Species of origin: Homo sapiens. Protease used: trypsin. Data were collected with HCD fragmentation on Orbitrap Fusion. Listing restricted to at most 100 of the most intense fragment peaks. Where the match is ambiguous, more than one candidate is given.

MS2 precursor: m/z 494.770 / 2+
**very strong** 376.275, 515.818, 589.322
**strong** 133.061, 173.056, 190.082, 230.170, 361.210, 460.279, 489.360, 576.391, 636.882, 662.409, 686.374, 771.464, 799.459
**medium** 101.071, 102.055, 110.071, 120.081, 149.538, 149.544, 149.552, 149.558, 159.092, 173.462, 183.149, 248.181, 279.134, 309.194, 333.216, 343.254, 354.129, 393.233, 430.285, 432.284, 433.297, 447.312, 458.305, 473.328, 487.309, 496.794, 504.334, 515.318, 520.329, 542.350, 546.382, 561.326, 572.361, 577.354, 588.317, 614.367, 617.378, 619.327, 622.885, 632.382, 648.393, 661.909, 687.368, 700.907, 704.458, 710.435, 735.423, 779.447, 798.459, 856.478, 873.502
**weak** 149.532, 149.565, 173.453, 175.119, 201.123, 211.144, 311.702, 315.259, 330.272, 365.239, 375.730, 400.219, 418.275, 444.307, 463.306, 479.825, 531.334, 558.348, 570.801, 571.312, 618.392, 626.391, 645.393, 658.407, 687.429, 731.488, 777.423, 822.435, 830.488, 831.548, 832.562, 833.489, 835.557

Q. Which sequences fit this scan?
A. [TMT6plex]-MVEPIGN
Posterior probability: 99%

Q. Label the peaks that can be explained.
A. 102.055 E immonium, 133.061 y1, 173.056 y2-NH3, 190.082 y2, 230.170 tag ion, 333.216 a1, 361.210 b1, 400.219 y4, 432.284 a2, 460.279 b2, 561.326 a3, 571.312 b3-H2O, 589.322 b3, 686.374 b4, 771.464 a5, 799.459 b5, 856.478 b6

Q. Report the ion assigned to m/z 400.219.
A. m/z 400.219: y4, the last 4 residues (PIGN), charge 1+.

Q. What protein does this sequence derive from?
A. Epididymal secretory protein E3-beta (EDDM3B, P56851), residues 141 to 147.

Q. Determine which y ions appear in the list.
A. y1, y2 and y4.